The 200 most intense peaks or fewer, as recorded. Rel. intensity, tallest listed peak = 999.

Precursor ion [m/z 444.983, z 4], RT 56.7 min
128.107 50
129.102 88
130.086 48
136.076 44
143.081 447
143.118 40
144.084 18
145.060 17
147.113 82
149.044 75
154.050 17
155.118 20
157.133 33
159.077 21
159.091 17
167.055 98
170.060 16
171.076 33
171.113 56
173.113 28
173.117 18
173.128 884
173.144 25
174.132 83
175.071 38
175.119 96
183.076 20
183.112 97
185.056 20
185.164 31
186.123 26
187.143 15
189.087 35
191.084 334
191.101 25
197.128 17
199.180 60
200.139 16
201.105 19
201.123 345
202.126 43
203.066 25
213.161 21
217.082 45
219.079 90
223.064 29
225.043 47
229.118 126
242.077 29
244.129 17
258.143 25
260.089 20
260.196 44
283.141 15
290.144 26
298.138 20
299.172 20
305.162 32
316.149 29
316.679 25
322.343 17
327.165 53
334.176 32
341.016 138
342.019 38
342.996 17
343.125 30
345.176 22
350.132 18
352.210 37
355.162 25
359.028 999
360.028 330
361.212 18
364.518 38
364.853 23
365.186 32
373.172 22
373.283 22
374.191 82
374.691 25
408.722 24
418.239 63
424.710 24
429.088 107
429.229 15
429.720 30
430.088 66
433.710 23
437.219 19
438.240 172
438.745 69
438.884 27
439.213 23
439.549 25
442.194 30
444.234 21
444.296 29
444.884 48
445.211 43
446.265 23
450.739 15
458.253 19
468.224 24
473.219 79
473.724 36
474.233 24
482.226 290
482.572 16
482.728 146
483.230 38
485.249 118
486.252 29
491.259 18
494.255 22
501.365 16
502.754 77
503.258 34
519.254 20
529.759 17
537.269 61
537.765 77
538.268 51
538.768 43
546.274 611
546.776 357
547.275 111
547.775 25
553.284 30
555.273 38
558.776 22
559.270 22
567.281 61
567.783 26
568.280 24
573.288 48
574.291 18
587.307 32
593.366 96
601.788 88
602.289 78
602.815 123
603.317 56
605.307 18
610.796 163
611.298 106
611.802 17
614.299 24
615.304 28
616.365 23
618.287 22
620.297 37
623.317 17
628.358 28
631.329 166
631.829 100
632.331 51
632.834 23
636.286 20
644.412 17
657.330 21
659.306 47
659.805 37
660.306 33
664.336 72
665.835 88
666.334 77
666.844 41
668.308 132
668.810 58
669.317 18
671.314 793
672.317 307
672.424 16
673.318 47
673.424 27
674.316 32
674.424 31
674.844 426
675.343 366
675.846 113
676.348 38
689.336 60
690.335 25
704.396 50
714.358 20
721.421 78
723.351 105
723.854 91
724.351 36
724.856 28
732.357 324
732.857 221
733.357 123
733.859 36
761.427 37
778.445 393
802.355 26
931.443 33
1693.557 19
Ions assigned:
y1-H2O 129.102
y1-NH3 130.086
y1 147.113
a2 173.128
a2 iso1 174.132
b2-H2O 183.112
b2 201.123
b2 iso1 202.126
int(DSG-H2O) 242.077
y2-H2O 244.129
int(SGI) 258.143
int(DSG) 260.089
int(LDS-H2O) 298.138
int(LDS) 316.149
int(SGIS) 345.176
y9+++ 364.518
y9+++ iso1 364.853
int(LDSG) 373.172
y3 418.239
b4 429.229
y7-NH3++ 429.720
y7++ 438.240
y7++ iso1 438.745
y8++ 502.754
y8++ iso1 503.258
y9-H2O++ 537.269
y9-NH3++ 537.765
y9-NH3++ iso1 538.268
y9-NH3++ iso2 538.768
y9++ 546.274
y9++ iso1 546.776
y9++ iso2 547.275
y9++ iso3 547.775
b6-H2O 555.273
b6 573.288
b6 iso1 574.291
y10++ 602.815
y10++ iso1 603.317
y5 620.297
y11++ 631.329
y11++ iso1 631.829
y11++ iso2 632.331
y11++ iso3 632.834
y12-H2O++ 665.835
y12-H2O++ iso1 666.334
y12++ 674.844
y12++ iso1 675.343
y12++ iso2 675.846
y12++ iso3 676.348
y13-H2O++ 723.351
y13-H2O++ iso1 723.854
y13-H2O++ iso2 724.351
y13-H2O++ iso3 724.856
y13++ 732.357
y13++ iso1 732.857
y13++ iso2 733.357
y13++ iso3 733.859
Match: TVLDSGISEVRSDRDK
Assignment confidence: 99%
Calculated mass: 1775.9014 Da
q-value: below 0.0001

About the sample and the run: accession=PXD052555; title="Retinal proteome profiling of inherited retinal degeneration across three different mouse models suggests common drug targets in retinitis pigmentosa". The origin of the sample is Mus musculus. Experimental condition: material: retina; genotype: wild type; health: healthy; time: postnatal day 38; setting: dark rearing to postnatal day 28, then cyclic light rearing for 9 days; sex: male. The digest was prepared with trypsin. Instrument and fragmentation method: Q Exactive, HCD.